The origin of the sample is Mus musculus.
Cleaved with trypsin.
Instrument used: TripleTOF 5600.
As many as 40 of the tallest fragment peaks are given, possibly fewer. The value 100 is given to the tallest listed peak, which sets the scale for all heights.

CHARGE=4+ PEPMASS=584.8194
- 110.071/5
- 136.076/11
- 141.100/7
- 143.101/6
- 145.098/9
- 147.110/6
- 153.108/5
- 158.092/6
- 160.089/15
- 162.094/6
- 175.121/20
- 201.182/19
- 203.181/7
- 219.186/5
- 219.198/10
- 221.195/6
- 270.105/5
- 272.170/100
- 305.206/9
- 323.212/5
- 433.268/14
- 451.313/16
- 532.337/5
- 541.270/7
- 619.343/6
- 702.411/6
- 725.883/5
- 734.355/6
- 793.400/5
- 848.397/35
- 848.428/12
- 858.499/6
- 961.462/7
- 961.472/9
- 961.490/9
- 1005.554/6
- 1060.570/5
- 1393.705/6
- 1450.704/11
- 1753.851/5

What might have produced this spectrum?
(+304.21)-QGEDNLVFGVK(+304.21)PGDPR (confidence 99%)

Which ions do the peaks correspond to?
158.092  y1-NH3+
175.121  y1+
270.105  internal PGD
272.170  y2+
433.268  b1+
541.270  y5+
619.343  b3+
734.355  b4+
848.397  b5+
961.490  b6+
1060.570  b7+